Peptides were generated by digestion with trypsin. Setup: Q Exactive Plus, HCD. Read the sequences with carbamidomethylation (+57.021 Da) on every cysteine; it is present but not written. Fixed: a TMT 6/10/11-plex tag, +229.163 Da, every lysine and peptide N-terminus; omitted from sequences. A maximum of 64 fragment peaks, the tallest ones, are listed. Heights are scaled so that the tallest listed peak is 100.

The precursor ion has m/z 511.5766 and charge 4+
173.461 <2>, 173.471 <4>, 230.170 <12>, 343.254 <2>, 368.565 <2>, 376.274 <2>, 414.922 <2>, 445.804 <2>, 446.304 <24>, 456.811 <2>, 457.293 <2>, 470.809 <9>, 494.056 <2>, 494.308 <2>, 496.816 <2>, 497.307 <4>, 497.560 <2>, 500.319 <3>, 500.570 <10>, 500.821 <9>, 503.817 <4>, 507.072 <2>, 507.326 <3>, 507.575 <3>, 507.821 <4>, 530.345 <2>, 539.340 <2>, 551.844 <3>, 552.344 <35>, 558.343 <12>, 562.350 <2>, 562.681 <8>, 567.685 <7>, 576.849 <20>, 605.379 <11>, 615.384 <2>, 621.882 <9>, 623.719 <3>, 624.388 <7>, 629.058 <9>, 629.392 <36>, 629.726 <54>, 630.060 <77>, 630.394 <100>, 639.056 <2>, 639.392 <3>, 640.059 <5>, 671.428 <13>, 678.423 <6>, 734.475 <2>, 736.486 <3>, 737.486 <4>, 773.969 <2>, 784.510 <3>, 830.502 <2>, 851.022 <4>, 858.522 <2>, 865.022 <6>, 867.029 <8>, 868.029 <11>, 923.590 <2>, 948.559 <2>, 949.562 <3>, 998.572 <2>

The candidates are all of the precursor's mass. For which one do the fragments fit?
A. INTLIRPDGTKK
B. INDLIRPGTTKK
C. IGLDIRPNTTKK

A, INTLIRPDGTKK. Matched ions (b and y): 15 for A, 6 for B and 4 for C.

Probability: 99%
Interpreted peaks: [(376.274, "y1 +K"), (446.304, "y4 2+ +GTK"), (503.817, "y5 2+ +D"), (552.344, "y6 2+ +P"), (368.565, "y6 3+"), (630.394, "y7 2+ +R"), (851.022, "y11 2+"), (567.685, "y11 3+"), (343.254, "b1 +I"), (457.293, "b2 +N"), (558.343, "b3 +T"), (671.428, "b4 +L"), (784.510, "b5 +I"), (470.809, "b6 2+ +R"), (576.849, "b8 2+ +PD"), (621.882, "y7-NH3 2+"), (678.423, "y8-NH3 2+"), (734.475, "y9-H2O 2+"), (923.590, "b6-NH3"), (530.345, "a3"), (507.072, "p-H2O 4+"), (230.170, "tag ion"), (507.326, "p-H2O 4+ isotope"), (507.575, "p-H2O 4+ 2nd isotope"), (507.821, "p-H2O 4+ 3rd isotope")]